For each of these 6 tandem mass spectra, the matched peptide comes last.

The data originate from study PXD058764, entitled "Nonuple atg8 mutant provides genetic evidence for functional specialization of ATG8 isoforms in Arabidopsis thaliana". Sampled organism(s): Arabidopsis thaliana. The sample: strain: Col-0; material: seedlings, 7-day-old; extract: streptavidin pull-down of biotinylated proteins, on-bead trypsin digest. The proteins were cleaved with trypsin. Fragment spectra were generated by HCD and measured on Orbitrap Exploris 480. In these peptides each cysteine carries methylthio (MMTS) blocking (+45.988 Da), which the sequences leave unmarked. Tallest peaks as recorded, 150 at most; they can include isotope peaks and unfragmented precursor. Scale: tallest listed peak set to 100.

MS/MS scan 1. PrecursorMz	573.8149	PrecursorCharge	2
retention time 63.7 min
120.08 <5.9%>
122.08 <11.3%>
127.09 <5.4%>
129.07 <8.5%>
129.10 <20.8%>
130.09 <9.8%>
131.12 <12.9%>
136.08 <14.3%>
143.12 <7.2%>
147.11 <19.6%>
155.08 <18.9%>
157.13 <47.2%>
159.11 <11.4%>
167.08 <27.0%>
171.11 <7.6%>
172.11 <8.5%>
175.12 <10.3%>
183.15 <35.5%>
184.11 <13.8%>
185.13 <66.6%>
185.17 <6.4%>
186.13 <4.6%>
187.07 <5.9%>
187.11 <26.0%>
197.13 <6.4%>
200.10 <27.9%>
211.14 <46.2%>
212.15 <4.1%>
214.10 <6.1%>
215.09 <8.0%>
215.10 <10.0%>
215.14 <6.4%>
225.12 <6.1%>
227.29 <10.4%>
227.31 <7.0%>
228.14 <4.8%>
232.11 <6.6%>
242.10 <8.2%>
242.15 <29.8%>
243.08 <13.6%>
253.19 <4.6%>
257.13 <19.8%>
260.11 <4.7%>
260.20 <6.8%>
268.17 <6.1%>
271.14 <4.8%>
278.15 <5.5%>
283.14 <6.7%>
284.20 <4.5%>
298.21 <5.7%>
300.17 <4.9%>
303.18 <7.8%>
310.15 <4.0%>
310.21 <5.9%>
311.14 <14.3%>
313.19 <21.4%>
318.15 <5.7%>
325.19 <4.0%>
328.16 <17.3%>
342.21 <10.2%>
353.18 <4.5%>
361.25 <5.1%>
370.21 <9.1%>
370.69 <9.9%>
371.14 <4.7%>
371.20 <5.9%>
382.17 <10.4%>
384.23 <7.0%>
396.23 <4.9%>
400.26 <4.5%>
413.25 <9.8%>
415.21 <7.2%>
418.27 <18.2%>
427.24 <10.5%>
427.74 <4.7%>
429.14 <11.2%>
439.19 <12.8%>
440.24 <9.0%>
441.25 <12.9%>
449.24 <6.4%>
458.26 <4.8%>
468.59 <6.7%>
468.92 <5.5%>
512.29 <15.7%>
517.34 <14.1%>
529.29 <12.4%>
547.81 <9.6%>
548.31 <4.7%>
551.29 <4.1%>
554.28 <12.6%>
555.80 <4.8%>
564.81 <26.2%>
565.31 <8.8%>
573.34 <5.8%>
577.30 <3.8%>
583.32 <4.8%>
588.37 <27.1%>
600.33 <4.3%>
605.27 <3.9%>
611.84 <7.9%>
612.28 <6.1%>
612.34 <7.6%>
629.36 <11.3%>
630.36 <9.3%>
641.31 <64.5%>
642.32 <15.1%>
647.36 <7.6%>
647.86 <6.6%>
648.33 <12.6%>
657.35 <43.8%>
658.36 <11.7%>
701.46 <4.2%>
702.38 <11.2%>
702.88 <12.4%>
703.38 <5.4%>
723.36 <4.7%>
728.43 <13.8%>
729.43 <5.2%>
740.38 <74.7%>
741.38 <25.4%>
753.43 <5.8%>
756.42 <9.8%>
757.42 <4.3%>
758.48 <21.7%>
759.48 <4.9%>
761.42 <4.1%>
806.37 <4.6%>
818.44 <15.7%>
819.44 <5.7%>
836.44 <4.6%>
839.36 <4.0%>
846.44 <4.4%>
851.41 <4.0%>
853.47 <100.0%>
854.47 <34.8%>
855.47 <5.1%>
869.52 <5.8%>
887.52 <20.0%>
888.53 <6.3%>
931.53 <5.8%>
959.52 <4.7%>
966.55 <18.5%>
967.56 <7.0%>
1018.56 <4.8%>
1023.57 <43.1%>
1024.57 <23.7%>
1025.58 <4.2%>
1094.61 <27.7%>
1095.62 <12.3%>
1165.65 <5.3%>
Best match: QMEGLAVGTLK
Conf.: 90%
Modified residues: none | Mass error: +3.3 ppm | Intensity explained: 15% | Precursor neutral mass: 1145.615 Da
What each peak is: 129.10 = y1-H2O, 130.09 = y1-NH3, 147.11 = y1, 232.11 = a2, 242.10 = b2-H2O, 243.08 = b2-NH3, 260.11 = b2, 260.20 = y2, 361.25 = y3, 371.14 = b3-H2O, 400.26 = y4-H2O, 418.27 = y4, 429.14 = b4-NH3, 517.34 = y5, 564.81 = parent-H2O^2, 565.31 = parent-H2O^2 iso1, 588.37 = y6, 612.28 = b6-H2O, 701.46 = y7, 758.48 = y8, 759.48 = y8 iso1, 869.52 = y9-H2O, 887.52 = y9, 888.53 = y9 iso1, 1018.56 = y10

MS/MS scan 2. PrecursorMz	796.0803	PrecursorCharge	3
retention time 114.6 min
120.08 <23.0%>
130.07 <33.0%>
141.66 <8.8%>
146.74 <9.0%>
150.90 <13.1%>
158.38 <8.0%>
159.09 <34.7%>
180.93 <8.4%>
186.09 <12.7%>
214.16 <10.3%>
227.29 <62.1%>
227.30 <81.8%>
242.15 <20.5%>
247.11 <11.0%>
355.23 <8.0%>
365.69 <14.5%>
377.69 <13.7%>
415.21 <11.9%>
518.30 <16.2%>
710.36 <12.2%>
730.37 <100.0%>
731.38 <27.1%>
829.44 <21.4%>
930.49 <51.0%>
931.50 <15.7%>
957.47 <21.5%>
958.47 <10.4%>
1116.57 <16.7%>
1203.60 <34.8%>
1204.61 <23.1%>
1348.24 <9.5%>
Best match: QLLSGDSAGQLLSWTVPDETLR
Conf.: 90%
Modified residues: none | Mass error: +0.6 ppm | Intensity explained: 59% | Precursor neutral mass: 2385.219 Da
What each peak is: 159.09 = immonium W, 186.09 = internal-GQ, 214.16 = a2, 242.15 = b2, 355.23 = b3, 365.69 = y6^2, 518.30 = y4, 730.37 = y6, 731.38 = y6 iso1, 829.44 = y7, 930.49 = y8, 931.50 = y8 iso1, 957.47 = b10, 958.47 = b10 iso1, 1116.57 = y9, 1203.60 = y10, 1204.61 = y10 iso1

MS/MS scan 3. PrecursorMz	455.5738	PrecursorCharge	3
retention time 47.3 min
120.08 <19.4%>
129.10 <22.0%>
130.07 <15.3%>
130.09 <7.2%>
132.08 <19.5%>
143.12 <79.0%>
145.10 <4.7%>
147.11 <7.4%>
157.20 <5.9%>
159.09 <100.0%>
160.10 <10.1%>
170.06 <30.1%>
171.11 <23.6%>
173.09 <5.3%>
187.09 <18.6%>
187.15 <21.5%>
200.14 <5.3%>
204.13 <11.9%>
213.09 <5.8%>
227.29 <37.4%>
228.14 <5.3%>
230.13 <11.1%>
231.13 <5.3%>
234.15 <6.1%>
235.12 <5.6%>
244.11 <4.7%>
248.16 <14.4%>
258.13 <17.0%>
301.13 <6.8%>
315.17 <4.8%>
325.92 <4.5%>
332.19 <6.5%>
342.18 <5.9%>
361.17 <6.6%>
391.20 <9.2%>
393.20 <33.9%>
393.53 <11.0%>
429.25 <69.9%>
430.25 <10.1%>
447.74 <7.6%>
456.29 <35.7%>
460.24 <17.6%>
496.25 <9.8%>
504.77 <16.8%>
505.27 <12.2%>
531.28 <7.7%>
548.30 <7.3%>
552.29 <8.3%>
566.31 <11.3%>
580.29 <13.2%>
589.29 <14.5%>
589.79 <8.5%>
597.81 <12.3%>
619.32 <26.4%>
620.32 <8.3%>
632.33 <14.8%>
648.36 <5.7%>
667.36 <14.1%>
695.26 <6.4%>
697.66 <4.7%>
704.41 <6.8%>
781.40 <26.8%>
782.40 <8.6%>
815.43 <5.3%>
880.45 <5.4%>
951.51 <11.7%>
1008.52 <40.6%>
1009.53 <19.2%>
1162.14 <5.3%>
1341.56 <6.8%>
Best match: VAWGGINTHPQGK
Conf.: 99%
Modified residues: none | Mass error: -0.1 ppm | Intensity explained: 59% | Precursor neutral mass: 1363.700 Da
What each peak is: 129.10 = y1-H2O, 130.09 = y1-NH3, 143.12 = a2, 147.11 = y1, 159.09 = immonium W, 160.10 = immonium W iso1, 171.11 = b2, 200.14 = internal-IN-CO, 204.13 = y2, 228.14 = internal-IN, 230.13 = internal-AW-CO, 235.12 = internal-HP, 244.11 = internal-WG, 258.13 = internal-AW, 301.13 = internal-WGG, 315.17 = y3-NH3, 332.19 = y3, 342.18 = internal-GGIN, 391.20 = y7^2, 429.25 = y4, 430.25 = y4 iso1, 447.74 = y8^2, 496.25 = y10-NH3^2, 504.77 = y10^2, 505.27 = y10^2 iso1, 566.31 = y5, 589.29 = y11-NH3^2, 589.79 = y11-NH3^2 iso1, 597.81 = y11^2, 667.36 = y6, 781.40 = y7, 782.40 = y7 iso1, 951.51 = y9, 1008.52 = y10, 1009.53 = y10 iso1

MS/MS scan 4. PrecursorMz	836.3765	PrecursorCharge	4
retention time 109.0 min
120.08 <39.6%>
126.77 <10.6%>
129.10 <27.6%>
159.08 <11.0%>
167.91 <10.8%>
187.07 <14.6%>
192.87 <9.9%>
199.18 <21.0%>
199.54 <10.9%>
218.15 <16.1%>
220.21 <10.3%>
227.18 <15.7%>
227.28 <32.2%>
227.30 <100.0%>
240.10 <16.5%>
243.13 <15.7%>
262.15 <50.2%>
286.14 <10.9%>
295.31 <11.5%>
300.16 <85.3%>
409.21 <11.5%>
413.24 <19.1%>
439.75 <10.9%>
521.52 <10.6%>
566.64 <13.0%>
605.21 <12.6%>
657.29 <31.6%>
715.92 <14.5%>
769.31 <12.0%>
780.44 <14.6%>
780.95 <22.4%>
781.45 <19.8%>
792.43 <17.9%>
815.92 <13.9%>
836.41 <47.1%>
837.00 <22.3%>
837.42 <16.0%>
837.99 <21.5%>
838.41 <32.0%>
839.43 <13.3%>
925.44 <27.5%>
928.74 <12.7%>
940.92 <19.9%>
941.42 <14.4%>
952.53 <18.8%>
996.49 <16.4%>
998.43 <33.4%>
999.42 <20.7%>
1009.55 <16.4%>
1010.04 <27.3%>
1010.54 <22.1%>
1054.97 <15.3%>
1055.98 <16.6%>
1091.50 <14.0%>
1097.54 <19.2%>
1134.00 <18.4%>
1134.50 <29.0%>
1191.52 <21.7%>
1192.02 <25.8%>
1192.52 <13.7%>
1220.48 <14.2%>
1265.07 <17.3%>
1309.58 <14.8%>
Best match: ADLLEQGSFDSAIDGCHGVFHTASPFFNDAK
Conf.: 90%
Modified residues: only the fixed ones | Mass error: +0.3 ppm | Intensity explained: 38% | Precursor neutral mass: 3341.477 Da
What each peak is: 120.08 = immonium F, 129.10 = y1-H2O, 159.08 = a2, 187.07 = b2, 218.15 = y2, 300.16 = b3, 413.24 = b4, 838.41 = y7, 925.44 = y8, 940.92 = y17^2, 941.42 = y17^2 iso1, 996.49 = y9, 998.43 = y18^2, 1054.97 = b20^2, 1097.54 = y10, 1134.00 = y21^2, 1134.50 = y21^2 iso1, 1191.52 = y22^2, 1192.02 = y22^2 iso1, 1192.52 = y22^2 iso2, 1265.07 = y23^2

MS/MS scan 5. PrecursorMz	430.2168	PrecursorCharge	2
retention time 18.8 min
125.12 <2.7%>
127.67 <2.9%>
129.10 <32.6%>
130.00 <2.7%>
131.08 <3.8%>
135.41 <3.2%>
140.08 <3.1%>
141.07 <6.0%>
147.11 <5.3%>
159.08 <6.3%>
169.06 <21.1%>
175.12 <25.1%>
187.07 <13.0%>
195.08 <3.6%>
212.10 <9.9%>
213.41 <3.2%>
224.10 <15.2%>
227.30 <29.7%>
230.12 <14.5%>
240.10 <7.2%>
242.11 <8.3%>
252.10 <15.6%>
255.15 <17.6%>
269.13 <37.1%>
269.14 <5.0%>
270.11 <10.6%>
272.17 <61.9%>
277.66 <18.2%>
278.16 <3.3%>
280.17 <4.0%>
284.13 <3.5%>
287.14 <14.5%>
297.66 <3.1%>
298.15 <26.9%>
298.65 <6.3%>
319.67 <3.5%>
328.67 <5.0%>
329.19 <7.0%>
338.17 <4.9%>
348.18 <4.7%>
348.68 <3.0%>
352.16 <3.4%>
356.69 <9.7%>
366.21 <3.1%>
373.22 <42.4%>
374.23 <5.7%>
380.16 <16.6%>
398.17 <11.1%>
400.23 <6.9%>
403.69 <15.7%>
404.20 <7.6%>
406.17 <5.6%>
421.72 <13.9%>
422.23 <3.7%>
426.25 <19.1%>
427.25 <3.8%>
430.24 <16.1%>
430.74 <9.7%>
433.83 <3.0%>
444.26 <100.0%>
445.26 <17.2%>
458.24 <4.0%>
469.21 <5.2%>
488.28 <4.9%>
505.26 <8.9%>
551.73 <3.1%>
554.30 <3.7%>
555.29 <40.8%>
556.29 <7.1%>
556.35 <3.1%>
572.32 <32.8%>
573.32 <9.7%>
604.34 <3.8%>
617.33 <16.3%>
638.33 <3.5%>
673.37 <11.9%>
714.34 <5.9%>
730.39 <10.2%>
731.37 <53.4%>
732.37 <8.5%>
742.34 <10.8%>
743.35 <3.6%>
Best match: EGTQATPR
Conf.: 99%
Modified residues: none | Mass error: -0.6 ppm | Intensity explained: 57% | Protein match: Large ribosomal subunit protein eL37z (RPL37A, Q8LFH7) | Precursor neutral mass: 858.419 Da
What each peak is: 159.08 = a2, 169.06 = b2-H2O, 175.12 = y1, 187.07 = b2, 212.10 = internal-TQ-H2O, 230.12 = internal-TQ, 255.15 = y2-NH3, 269.13 = internal-GTQ-H2O, 270.11 = b3-H2O, 272.17 = y2, 277.66 = y5-H2O^2, 278.16 = y5-H2O^2 iso1, 287.14 = internal-GTQ, 328.67 = y6-NH3^2, 356.69 = y7-H2O^2, 373.22 = y3, 374.23 = y3 iso1, 398.17 = b4-H2O, 426.25 = y4-H2O, 427.25 = y4-H2O iso1, 444.26 = y4, 445.26 = y4 iso1, 469.21 = b5-H2O, 554.30 = y5-H2O, 555.29 = y5-NH3, 556.29 = y5-NH3 iso1, 572.32 = y5, 573.32 = y5 iso1, 673.37 = y6, 730.39 = y7

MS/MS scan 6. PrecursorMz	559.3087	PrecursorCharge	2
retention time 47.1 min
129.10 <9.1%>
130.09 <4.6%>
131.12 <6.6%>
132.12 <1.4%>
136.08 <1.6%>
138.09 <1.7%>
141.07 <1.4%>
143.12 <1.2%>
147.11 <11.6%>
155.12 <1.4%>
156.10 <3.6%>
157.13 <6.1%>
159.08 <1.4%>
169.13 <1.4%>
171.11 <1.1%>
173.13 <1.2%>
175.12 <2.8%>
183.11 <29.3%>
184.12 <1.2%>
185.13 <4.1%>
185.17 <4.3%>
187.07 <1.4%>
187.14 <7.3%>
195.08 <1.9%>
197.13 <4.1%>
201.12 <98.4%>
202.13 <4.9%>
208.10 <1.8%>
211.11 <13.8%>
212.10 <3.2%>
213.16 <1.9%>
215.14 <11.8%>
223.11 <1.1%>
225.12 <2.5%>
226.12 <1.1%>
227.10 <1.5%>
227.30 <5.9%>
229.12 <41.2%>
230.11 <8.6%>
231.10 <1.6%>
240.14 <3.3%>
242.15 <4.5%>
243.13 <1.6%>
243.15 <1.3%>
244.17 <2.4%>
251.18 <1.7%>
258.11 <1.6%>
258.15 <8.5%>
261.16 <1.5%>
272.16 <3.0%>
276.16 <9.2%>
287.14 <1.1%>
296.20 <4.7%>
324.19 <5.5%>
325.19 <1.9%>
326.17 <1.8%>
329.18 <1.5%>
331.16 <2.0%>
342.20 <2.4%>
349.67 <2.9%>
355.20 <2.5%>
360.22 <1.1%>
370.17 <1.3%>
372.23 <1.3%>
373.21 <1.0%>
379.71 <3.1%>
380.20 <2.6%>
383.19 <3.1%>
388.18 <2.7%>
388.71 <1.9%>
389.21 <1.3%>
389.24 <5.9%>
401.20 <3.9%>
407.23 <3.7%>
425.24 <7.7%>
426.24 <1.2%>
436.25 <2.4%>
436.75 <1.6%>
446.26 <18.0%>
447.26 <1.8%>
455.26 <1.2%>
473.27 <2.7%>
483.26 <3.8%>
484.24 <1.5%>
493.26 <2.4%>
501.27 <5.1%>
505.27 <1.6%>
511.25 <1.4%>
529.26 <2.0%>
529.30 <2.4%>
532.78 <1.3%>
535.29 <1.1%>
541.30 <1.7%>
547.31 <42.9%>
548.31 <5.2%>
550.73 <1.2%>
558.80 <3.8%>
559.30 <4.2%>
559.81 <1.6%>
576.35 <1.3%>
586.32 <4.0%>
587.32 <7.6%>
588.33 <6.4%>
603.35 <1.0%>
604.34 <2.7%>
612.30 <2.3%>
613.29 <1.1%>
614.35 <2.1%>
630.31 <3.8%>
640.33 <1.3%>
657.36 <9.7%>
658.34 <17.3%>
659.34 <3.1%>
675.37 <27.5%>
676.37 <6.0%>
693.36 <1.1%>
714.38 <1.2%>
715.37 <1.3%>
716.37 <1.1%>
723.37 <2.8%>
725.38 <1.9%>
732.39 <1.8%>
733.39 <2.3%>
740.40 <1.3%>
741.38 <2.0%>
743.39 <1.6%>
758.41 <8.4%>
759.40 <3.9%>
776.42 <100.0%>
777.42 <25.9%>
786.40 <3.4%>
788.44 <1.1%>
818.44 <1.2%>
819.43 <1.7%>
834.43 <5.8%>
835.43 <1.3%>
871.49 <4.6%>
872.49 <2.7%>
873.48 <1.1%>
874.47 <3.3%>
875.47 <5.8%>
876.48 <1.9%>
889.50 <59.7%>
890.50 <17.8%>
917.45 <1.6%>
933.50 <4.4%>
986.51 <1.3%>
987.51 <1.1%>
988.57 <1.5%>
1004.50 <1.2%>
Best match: EVITQTGLEK
Conf.: 99%
Modified residues: none | Mass error: +0.2 ppm | Intensity explained: 73% | Precursor neutral mass: 1116.603 Da
What each peak is: 129.10 = y1-H2O, 130.09 = y1-NH3, 141.07 = internal-TG-H2O, 143.12 = internal-GL-CO, 147.11 = y1, 159.08 = internal-TG, 171.11 = internal-GL, 185.17 = internal-VI-CO, 187.14 = internal-IT-CO, 197.13 = internal-IT-H2O, 201.12 = a2, 202.13 = a2 iso1, 211.11 = b2-H2O, 212.10 = internal-TQ-H2O, 213.16 = internal-VI, 215.14 = internal-IT, 225.12 = internal-LE-H2O, 229.12 = b2, 230.11 = internal-TQ, 243.13 = internal-LE, 258.15 = y2-H2O, 272.16 = internal-TGL, 276.16 = y2, 287.14 = internal-QTG, 324.19 = b3-H2O, 329.18 = y6-H2O^2, 331.16 = internal-TQT, 342.20 = b3, 379.71 = y7-H2O^2, 380.20 = y7-NH3^2, 388.18 = internal-TQTG, 388.71 = y7^2, 389.21 = y7^2 iso1, 389.24 = y3, 401.20 = internal-TGLE, 425.24 = b4-H2O, 426.24 = b4-H2O iso1, 436.25 = y8-H2O^2, 436.75 = y8-H2O^2 iso1, 446.26 = y4, 447.26 = y4 iso1, 529.30 = y5-H2O, 547.31 = y5, 548.31 = y5 iso1, 657.36 = y6-H2O, 658.34 = y6-NH3, 659.34 = y6-NH3 iso1, 675.37 = y6, 676.37 = y6 iso1, 758.41 = y7-H2O, 759.40 = y7-NH3, 776.42 = y7, 777.42 = y7 iso1, 871.49 = y8-H2O, 872.49 = y8-H2O iso1, 889.50 = y8, 890.50 = y8 iso1, 988.57 = y9